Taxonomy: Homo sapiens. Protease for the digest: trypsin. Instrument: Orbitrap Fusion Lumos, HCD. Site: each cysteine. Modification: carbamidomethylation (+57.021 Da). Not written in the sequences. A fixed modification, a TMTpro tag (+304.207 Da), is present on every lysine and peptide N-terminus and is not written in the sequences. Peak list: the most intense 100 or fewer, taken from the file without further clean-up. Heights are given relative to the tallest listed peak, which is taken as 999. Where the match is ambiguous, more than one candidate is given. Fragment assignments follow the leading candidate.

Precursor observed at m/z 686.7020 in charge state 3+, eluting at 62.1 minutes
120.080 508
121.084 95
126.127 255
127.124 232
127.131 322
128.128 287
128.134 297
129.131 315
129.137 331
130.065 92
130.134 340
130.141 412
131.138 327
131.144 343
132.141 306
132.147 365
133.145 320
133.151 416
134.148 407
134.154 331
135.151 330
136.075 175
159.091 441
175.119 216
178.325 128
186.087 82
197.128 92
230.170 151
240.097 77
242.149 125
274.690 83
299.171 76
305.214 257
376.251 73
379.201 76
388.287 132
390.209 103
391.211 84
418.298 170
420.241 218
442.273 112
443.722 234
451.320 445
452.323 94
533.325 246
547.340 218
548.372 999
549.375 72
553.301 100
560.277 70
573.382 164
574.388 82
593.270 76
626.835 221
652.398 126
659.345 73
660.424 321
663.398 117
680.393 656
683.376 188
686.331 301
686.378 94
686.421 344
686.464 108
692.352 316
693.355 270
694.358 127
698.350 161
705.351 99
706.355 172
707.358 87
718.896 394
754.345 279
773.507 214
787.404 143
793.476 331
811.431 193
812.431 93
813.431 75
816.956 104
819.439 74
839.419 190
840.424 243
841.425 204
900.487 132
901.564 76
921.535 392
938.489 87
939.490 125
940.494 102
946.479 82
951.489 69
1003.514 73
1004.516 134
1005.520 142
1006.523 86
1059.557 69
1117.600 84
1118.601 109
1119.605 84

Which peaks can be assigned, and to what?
[(451.320, "y1 +K"), (548.372, "y2 +P"), (274.690, "y2^2"), (663.398, "y3 +D"), (951.489, "y5 +CQ"), (420.241, "b1 +D"), (533.325, "b2 +L"), (680.393, "b3 +F"), (793.476, "b4 +I"), (921.535, "b5 +Q"), (560.277, "y6-H2O^2"), (652.398, "a3"), (120.080, "immonium F"), (159.091, "immonium W"), (305.214, "tag ion"), (126.127, "reporter"), (127.124, "reporter"), (127.131, "reporter"), (128.128, "reporter"), (128.134, "reporter"), (129.131, "reporter"), (129.137, "reporter"), (130.134, "reporter"), (130.141, "reporter"), (131.138, "reporter"), (131.144, "reporter"), (132.141, "reporter"), (132.147, "reporter"), (133.145, "reporter"), (133.151, "reporter"), (134.148, "reporter"), (134.154, "reporter"), (135.151, "reporter"), (121.084, "immonium F M+1"), (452.323, "y1 M+1"), (549.375, "y2 M+1")]

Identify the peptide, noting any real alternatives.
DLFIQWCQDPK - 99%
Looks chimeric with: LEILQQQLQVANEAR [z=3] - y1 175.119, b2 547.340, y6 659.345, b3 660.424, b4 773.507, y7 787.404, y8 900.487, b5 901.564